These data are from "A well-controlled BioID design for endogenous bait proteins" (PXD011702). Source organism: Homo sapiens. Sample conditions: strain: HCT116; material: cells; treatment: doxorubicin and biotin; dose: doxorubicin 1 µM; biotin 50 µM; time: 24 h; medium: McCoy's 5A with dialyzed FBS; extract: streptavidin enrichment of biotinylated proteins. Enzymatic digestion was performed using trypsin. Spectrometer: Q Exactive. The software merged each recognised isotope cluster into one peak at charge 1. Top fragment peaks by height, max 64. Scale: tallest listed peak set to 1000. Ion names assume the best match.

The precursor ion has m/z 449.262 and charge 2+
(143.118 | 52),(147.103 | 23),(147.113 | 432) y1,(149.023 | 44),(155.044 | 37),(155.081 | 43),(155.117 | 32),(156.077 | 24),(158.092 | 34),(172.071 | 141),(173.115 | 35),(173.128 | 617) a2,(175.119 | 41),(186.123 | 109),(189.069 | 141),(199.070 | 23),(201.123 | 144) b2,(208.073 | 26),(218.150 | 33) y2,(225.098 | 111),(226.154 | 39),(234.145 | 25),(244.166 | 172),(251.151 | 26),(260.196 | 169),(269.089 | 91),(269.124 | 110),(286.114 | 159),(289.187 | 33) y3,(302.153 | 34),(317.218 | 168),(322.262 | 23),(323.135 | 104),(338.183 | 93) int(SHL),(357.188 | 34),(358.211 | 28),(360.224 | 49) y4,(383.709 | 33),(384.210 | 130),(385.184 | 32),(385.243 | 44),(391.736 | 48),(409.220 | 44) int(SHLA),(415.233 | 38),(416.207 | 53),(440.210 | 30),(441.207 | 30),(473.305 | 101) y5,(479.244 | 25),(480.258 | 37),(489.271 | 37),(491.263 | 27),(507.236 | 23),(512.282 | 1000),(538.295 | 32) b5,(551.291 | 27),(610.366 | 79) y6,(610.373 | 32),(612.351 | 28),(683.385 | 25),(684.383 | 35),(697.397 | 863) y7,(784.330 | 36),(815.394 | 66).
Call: TVSHLAAAK
Certainty: 99%
Formula: C39H68N12O12
Monoisotopic mass: 896.5080 Da
Share of listed intensity explained: 39%
Organism: Homo sapiens
Residues the ladder does not order: T1-V2